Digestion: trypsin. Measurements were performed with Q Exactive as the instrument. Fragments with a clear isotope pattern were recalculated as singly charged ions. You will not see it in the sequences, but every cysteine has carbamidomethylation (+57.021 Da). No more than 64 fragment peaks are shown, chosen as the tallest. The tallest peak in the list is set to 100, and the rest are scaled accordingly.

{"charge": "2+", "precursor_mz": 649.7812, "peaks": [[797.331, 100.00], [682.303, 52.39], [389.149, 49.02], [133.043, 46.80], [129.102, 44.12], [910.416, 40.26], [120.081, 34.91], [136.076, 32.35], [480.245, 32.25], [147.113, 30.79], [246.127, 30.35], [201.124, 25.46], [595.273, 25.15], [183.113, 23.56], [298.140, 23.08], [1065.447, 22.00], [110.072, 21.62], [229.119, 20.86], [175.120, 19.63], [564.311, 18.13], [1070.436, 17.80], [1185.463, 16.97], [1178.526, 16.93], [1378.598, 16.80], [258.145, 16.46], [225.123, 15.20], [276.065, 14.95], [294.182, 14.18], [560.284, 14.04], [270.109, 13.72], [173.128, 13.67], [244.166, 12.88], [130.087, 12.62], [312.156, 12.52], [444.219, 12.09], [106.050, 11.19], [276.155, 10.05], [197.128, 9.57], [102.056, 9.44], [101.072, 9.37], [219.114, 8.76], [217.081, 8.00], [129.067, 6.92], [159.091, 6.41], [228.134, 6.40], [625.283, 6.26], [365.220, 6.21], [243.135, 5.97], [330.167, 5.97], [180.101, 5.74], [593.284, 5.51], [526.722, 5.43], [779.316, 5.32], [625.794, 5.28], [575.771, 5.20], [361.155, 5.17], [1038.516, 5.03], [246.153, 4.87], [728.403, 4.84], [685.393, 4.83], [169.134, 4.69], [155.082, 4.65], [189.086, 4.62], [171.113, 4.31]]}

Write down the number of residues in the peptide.
11 amino acid residues.

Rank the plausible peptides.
{"LDCLDSN(deam)GFEK": 0.99}

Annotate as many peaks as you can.
147.113,y(1)
276.155,y(2)
480.245,y(4)
595.273,y(5)
298.140,y(5)^2
682.303,y(6)
797.331,y(7)
910.416,y(8)
1070.436,y(9)
1185.463,y(10)
229.119,b(2)
389.149,b(3)
129.102,y(1)-H2O
130.087,y(1)-NH3
258.145,y(2)-H2O
779.316,y(7)-H2O
526.722,y(9)-H2O^2
201.124,a(2)
361.155,a(3)
276.065,internal-DC
102.056,Imm-E
120.081,Imm-F
133.043,Imm-C(cam)

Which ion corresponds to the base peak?
m/z 797.331 is assigned as y(7), that is, the last 7 residues (DSNGFEK), charge 1+.

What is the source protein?
L-threonine 3-dehydrogenase, mitochondrial (Tb06.5F5.290, Q583Q5), residues 65 to 75.

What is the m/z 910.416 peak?
The signal at m/z 910.416 is annotated y(8): the last 8 residues (LDSNGFEK), charge 1+.